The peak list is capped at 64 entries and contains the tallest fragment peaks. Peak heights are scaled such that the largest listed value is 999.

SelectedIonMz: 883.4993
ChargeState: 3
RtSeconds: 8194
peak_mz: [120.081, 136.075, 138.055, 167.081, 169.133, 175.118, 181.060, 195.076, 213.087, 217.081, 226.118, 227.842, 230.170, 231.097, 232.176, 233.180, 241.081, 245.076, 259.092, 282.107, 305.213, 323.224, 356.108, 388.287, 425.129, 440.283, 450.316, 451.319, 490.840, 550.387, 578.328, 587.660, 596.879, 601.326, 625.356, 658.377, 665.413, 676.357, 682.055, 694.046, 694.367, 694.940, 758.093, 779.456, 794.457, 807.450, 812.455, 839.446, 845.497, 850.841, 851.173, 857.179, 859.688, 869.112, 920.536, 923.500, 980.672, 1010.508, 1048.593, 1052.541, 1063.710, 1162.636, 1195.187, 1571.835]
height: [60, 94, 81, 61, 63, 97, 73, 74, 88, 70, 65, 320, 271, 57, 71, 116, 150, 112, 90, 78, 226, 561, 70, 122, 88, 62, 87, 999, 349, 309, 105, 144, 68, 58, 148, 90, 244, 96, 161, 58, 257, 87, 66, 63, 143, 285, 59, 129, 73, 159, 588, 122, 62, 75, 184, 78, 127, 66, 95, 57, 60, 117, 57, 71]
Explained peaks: 451.32 -> y1 | 980.67 -> y3 | 490.84 -> y3^2 | 694.37 -> b4 | 807.45 -> b5 | 920.54 -> b6 | 1048.59 -> b7 | 1162.64 -> b8 | 1063.71 -> y4-H3PO4 | 596.88 -> y5-H3PO4^2 | 694.94 -> y7-H3PO4^2 | 676.36 -> b4-H2O | 779.46 -> a5 | 850.84 -> precursor-H3PO4^3 | 305.21 -> tag ion
Plausible peptides:
  [TMTpro]-NSSTIIQNPVET[Phospho]PK[TMTpro]K[TMTpro] (almost certain, 99%)
Mods: a TMTpro tag on the N-terminus, phosphorylation on T12, a TMTpro tag on K14 and a TMTpro tag on K15; Formula: C95[13C]21H198N23[15N]6O37P; Calculated monoisotopic mass: 2647.4768 Da; Intensity explained: 34%; From protein: Coilin (COIL, P38432); Location: 445-459; Protein's organism: Homo sapiens; Residues the ladder does not order: N1-T4, P9-T12, P13-K14

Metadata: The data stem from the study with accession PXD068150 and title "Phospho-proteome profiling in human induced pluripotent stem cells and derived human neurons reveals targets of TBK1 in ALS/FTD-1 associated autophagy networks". Material from Homo sapiens was analysed. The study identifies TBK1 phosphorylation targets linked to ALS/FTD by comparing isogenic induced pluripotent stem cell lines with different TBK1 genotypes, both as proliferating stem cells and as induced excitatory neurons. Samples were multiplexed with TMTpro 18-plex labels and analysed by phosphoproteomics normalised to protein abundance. Sample details: method: TMTpro 18-plex, Orbitrap HCD MS2. Peptides were generated by digestion with trypsin. Peptide fragmentation: HCD.